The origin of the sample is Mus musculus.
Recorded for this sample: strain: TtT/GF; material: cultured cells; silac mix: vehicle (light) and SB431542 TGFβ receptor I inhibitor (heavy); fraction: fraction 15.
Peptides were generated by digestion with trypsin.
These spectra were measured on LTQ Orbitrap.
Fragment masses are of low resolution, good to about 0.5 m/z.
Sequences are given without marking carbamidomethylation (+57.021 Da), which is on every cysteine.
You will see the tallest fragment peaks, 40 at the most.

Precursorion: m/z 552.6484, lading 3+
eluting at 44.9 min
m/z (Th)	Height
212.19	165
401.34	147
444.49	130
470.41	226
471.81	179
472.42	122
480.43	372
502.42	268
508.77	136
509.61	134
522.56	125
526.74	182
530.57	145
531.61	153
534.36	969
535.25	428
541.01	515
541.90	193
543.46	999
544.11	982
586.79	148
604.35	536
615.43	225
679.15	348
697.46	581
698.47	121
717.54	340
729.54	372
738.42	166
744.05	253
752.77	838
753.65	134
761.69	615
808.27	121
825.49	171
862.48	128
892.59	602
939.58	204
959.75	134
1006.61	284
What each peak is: 470.41 y(7)^2 | 480.43 b(8)^2 | 526.74 y(8)^2 | 534.36 y(4) | 535.25 y(4) 13C | 604.35 b(5) | 679.15 b(11)^2 | 697.46 y(5) | 698.47 y(5) 13C | 717.54 b(6) | 752.77 b(12)^2 | 761.69 y(12)^2 | 825.49 y(6) | 939.58 y(7) | 959.75 b(8)
Interpretation: K[+6.0201]QVEILNQYPHFK[+6.0201]
Reliability: almost certain
Monoisotopic mass: 1654.9234 Da
Taxon: Mus musculus
Precursor neutral mass: 1654.923 Da
Residues the ladder does not order: Q2-I5, P10-H11